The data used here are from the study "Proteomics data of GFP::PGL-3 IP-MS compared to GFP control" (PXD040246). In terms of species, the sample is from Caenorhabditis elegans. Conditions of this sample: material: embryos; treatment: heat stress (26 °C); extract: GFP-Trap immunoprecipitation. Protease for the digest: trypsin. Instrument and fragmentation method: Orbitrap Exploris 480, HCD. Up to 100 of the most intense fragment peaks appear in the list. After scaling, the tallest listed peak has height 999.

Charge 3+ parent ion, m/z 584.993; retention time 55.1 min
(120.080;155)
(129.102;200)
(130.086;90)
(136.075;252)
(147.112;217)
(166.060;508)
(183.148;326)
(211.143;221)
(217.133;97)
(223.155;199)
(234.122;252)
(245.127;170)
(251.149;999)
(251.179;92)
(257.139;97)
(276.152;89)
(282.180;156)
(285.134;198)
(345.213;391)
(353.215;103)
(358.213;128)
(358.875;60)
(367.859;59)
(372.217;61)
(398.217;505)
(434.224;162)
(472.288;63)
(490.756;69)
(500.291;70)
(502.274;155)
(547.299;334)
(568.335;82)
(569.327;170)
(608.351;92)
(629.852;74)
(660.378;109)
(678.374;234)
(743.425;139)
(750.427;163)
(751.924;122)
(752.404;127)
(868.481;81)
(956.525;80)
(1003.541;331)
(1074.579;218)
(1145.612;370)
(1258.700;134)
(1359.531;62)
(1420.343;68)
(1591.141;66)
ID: IHFPLAAYT[Dehydrated]PLISAEK
Conf.: 0.85
Modified residues: dehydration on T9
Monoisotopic mass: 1751.9610 Da
Explained intensity: 72%
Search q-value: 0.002
Protein's organism: Caenorhabditis elegans
Observed mass: 1751.957 Da
Order taken from the database: I1-H2, Y8-L11, S13-A14
Annotation: 251.149 [b2]; 398.217 [b3]; 1145.612 [y11]; 547.299 [y5]; 1003.541 [y9]; 183.148 [PL-CO internal]; 136.075 [immonium Y]; 678.374 [y13++]; 211.143 [PL internal]; 1074.579 [y10]; 147.112 [y1]; 129.102 [y1-H2O]; 223.155 [a2]; 285.134 [HF internal]; 245.127 [FP internal]; 750.427 [b7]; 434.224 [y4]; 282.180 [PLA internal]; 502.274 [y9++]; 120.080 [immonium F]; 1258.700 [y12]; 358.213 [FPL internal]; 660.378 [b12++]; 353.215 [PLAA internal]; 257.139 [HF-CO internal]; 217.133 [FP-CO internal]; 608.351 [b5]; 130.086 [y1-NH3]; 276.152 [y2]; 629.852 [y12++]